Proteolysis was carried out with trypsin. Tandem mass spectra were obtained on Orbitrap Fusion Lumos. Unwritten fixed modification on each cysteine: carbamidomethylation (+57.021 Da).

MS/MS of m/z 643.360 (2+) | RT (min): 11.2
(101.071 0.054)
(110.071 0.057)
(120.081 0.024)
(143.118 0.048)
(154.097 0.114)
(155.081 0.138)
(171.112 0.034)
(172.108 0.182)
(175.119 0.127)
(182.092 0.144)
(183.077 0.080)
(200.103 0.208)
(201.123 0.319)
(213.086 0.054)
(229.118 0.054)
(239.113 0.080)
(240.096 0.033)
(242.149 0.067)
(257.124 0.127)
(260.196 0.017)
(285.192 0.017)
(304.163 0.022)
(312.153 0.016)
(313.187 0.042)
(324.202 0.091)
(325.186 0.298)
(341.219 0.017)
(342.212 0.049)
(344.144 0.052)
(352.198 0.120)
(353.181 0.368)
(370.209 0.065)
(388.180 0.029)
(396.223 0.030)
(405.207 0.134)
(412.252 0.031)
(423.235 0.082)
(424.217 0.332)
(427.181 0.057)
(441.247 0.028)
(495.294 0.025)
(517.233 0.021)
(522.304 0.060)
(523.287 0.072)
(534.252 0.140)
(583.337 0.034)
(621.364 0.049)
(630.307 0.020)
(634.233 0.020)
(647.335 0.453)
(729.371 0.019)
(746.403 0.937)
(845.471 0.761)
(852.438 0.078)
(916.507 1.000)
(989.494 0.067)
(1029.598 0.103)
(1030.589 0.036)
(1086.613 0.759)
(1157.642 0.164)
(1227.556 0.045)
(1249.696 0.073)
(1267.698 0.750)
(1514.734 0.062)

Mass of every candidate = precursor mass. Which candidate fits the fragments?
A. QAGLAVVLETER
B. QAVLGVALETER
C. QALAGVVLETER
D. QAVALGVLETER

A fits best. Matched b and y ion counts: 16 for A, 9 for B, 13 for C and 11 for D.

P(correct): 0.99
Peak identities: {"175.119": "y1", "304.163": "y2", "405.207": "y3", "534.252": "y4", "647.335": "y5", "746.403": "y6", "845.471": "y7", "423.235": "y7(2+)", "916.507": "y8", "1029.598": "y9", "1086.613": "y10", "1157.642": "y11", "200.103": "b2", "257.124": "b3", "370.209": "b4", "441.247": "b5", "388.180": "y3-NH3", "630.307": "y5-NH3", "729.371": "y6-NH3", "182.092": "b2-H2O", "183.077": "b2-NH3", "239.113": "b3-H2O", "240.096": "b3-NH3", "352.198": "b4-H2O", "353.181": "b4-NH3", "424.217": "b5-NH3", "522.304": "b6-H2O", "523.287": "b6-NH3", "621.364": "b7-H2O", "101.071": "a1", "172.108": "a2", "342.212": "a4", "143.118": "internal GL-CO", "171.112": "internal GL", "242.149": "internal AGL", "313.187": "internal AGLA", "341.219": "internal GLAV"}